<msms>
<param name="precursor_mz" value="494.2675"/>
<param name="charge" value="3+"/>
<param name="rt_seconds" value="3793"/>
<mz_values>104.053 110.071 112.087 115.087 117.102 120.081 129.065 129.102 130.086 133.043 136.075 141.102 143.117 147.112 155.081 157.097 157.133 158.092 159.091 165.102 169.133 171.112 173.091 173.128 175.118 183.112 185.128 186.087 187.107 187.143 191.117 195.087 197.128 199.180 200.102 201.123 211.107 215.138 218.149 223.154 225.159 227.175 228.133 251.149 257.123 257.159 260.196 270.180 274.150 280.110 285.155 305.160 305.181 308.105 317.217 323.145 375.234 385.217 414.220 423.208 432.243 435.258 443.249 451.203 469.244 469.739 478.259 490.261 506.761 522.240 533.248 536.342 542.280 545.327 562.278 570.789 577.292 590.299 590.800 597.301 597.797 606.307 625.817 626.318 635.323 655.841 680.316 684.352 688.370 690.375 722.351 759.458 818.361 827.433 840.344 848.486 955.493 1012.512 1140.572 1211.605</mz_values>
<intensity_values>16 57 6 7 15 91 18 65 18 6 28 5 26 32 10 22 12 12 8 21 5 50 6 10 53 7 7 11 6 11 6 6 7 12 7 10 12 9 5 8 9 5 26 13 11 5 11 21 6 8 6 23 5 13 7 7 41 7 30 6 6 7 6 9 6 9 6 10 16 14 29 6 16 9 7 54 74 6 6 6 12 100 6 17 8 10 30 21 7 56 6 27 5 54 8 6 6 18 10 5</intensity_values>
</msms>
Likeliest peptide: LGVAGAGQHISDSLR
ID confidence: very high, 99%
Modified residues: none | Matched intensity: 59% | Cleavages seen: 14 of 14 | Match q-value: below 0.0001 | Stretches of unproven order: none
Peak assignments:
110.071 → imm H
112.087 → imm R-NH3
129.065 → AG internal
129.102 → GV-CO internal
143.117 → a2
157.097 → GV internal
158.092 → y1-NH3
171.112 → b2
173.128 → IS-CO internal
175.118 → y1
183.112 → IS-H2O internal
186.087 → GQ internal
200.102 → AGA internal
201.123 → IS internal
223.154 → HI-CO internal
228.133 → GVA internal
251.149 → HI internal
257.123 → AGQ internal
270.180 → b3
285.155 → GVAG internal
323.145 → GQH internal
375.234 → y3
414.220 → y7²⁺
469.244 → y8-H2O²⁺
469.739 → y8-NH3²⁺
490.261 → y4
506.761 → y9²⁺
542.280 → y10²⁺
562.278 → y11-NH3²⁺
570.789 → y11²⁺
577.292 → y5
597.301 → b13²⁺
597.797 → y12-NH3²⁺
606.307 → y12²⁺
655.841 → y13²⁺
684.352 → y14²⁺
690.375 → y6
827.433 → y7
955.493 → y8
1012.512 → y9
1140.572 → y11
1211.605 → y12

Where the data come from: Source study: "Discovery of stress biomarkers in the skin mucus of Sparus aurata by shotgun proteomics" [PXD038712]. Sample from Sparus aurata. Sample details: material: skin mucus; treatment: hypoxia. Digest: trypsin. The mass spectrometer was Q Exactive.